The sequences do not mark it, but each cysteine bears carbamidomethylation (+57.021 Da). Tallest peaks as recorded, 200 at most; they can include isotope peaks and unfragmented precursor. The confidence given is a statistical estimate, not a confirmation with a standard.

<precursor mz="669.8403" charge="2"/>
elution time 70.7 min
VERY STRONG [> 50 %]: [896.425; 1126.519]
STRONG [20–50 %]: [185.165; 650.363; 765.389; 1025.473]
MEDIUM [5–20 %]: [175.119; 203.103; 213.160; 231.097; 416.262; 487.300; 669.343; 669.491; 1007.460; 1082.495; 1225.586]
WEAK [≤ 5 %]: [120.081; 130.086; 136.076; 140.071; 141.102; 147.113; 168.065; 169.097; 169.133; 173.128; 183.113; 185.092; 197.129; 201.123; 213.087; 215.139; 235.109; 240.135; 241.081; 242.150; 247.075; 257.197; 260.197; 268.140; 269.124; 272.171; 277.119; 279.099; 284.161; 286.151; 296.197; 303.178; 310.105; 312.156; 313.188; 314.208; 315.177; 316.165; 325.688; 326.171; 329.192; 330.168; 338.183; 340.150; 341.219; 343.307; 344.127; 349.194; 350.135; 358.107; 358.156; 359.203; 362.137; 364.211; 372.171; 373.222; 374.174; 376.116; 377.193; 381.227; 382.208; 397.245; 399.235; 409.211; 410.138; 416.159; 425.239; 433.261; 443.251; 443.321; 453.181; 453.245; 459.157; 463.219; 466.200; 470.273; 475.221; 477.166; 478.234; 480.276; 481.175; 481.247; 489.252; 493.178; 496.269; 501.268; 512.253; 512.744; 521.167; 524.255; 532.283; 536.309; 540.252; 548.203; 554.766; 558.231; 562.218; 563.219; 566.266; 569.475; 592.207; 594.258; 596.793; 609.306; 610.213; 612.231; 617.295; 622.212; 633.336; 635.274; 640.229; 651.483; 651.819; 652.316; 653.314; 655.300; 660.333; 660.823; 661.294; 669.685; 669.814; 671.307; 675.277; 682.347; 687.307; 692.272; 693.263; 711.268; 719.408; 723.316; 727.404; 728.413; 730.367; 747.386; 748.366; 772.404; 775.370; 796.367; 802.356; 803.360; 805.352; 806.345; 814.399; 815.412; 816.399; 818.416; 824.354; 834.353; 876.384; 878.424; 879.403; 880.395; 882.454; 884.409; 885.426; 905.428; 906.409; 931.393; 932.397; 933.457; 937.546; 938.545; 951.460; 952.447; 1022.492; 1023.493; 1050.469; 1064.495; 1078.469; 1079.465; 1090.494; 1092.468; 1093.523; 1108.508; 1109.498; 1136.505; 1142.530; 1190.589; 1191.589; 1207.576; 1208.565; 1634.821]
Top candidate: LVTEMDYALQR, probability 0.99
Mods: none
Theoretical neutral mass: 1337.6649 Da
Mass error: +0.8 ppm
Explained intensity: 75%
Backbone bonds with an ion: 10 of 10
Measured neutral mass: 1337.666 Da
Specificity: one end was not made by the enzyme
Marked peaks: 175.119 (y1), 303.178 (y2), 416.262 (y3), 487.300 (y4), 650.363 (y5), 325.688 (y5++), 765.389 (y6), 896.425 (y7), 1025.473 (y8), 1126.519 (y9), 1225.586 (y10), 213.160 (b2), 314.208 (b3), 443.251 (b4), 286.151 (y2-NH3), 399.235 (y3-NH3), 470.273 (y4-NH3), 633.336 (y5-NH3), 747.386 (y6-H2O), 748.366 (y6-NH3), 878.424 (y7-H2O), 879.403 (y7-NH3), 1007.460 (y8-H2O), 1108.508 (y9-H2O), 1109.498 (y9-NH3), 1207.576 (y10-H2O), 1208.565 (y10-NH3), 296.197 (b3-H2O), 425.239 (b4-H2O), 185.165 (a2), 173.128 (int VT-CO), 183.113 (int VT-H2O), 201.123 (int VT), 203.103 (int TE-CO), 213.087 (int TE-H2O), 231.097 (int TE), 235.109 (int YA), 242.150 (int LQ), 247.075 (int MD), 279.099 (int DY), 312.156 (int VTE-H2O), 313.188 (int ALQ), 330.168 (int VTE), 344.127 (int TEM-H2O), 350.135 (int DYA), 358.107 (int EMD-H2O), 362.137 (int TEM), 376.116 (int EMD), 410.138 (int MDY), 463.219 (int DYAL), 477.166 (int TEMD), 481.175 (int MDYA), 136.076 (immonium Y)

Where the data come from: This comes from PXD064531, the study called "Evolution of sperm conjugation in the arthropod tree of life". Sample conditions: organism: Cuerna striata; material: spermatostyles (pooled from several males); extract: SDS-PAGE gel slice, in-gel tryptic digest; fraction: gel slice 2. Proteolysis: trypsin. What were the spectra measured on? Orbitrap Fusion Lumos.